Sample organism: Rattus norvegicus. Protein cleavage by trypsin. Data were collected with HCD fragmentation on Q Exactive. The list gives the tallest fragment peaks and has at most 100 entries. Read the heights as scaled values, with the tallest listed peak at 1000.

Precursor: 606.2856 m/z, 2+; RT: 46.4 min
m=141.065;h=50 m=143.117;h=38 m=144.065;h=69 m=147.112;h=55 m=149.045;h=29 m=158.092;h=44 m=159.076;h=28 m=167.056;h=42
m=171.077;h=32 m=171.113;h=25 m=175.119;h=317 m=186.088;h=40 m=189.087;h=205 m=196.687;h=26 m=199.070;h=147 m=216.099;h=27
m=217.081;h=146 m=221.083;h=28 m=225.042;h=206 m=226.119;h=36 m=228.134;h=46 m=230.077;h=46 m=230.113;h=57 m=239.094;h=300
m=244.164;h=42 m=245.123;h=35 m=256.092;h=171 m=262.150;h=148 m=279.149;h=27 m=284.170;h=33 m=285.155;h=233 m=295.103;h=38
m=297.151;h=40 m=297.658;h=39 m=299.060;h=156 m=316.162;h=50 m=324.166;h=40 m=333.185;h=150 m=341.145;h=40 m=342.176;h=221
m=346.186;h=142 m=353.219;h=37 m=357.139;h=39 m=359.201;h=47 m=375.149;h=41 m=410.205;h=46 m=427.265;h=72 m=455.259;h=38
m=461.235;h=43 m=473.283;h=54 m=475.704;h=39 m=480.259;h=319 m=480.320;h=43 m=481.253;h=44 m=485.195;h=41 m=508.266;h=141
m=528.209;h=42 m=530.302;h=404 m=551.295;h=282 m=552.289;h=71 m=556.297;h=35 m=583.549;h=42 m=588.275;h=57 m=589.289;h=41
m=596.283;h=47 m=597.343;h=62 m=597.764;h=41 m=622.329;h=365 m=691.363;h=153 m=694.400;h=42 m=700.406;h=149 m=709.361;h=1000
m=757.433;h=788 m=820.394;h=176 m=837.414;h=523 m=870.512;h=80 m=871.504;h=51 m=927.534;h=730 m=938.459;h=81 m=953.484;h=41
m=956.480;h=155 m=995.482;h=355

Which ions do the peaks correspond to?
175.12 [y1+] | 262.15 [y2+] | 333.19 [y3+] | 480.26 [y4+] | 551.30 [y5+] | 622.33 [y6+] | 709.36 [y7+] | 837.41 [y8+] | 938.46 [y9+] | 995.48 [y10+] | 217.08 [b2+] | 375.15 [b4+] | 158.09 [y1-NH3+] | 245.12 [y2-NH3+] | 316.16 [y3-NH3+] | 691.36 [y7-H2O+] | 346.19 [y7-H2O++] | 820.39 [y8-NH3+] | 410.21 [y8-H2O++] | 199.07 [b2-H2O+] | 256.09 [b3-H2O+] | 357.14 [b4-H2O+] | 485.20 [b5-H2O+] | 189.09 [a2+] | 597.76 [prec-NH3++] | 141.07 [int(TG-H2O)] | 159.08 [int(TG)] | 216.10 [int(QS)] | 230.11 [int(TQ)]

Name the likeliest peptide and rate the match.
DTGTQSAAFASR
Certainty: 0.99
Next best: none found

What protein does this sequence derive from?
Kinesin-like protein KIFC1 (Kifc1, Q5XI63), residues 8 to 19.

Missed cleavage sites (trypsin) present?
None present.

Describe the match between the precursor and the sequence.
Taking 606.2862 as the calculated m/z, the error equals -1.0 ppm.